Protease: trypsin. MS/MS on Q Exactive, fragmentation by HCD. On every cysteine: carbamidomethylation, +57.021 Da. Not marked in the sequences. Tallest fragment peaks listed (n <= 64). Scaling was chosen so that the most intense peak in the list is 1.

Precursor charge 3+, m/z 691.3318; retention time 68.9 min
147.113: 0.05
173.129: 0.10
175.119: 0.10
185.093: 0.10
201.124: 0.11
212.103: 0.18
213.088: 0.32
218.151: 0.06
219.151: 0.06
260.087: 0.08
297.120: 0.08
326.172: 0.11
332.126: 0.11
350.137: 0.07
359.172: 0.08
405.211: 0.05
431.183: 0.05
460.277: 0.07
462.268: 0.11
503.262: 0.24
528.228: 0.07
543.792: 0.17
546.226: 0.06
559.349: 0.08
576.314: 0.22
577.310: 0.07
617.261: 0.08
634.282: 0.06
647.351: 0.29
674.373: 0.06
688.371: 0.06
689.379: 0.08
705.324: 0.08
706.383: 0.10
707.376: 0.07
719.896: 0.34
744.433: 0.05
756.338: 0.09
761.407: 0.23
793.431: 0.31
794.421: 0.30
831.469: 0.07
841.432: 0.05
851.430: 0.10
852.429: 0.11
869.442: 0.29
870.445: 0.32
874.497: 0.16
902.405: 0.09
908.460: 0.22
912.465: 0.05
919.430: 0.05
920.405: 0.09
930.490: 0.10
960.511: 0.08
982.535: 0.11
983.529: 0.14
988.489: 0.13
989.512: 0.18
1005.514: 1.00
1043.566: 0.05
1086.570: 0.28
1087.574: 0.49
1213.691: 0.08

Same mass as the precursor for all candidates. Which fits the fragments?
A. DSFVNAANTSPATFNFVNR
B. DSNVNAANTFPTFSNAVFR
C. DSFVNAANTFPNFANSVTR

The peptide is DSFVNAANTFPNFANSVTR (C). b and y ions with a match: 5 for A, 1 for B and 12 for C.

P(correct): 99%
Identified fragments: y1 175.119, y4 462.268, y5 576.314, y6 647.351, y7 794.421, y8 908.460, y9 1005.514, y9^2+ 503.262, b3 350.137, b6 634.282, b7 705.324, b9 920.405, y9-17 988.489, b3-18 332.126, b5-17 546.226, b6-17 617.261, b9-18 902.405, FPN internal 359.172
Further peaks fit a co-eluting peptide: KFETLSYLPDLSDVELAK, 3+, precursor 690.03. Ions: y1 147.113, y2 218.151, y4 460.277, y5 559.349, y6 674.373, b6 706.383, y7 761.407, b7 869.442, y8 874.497, b8 982.535, y10 1086.570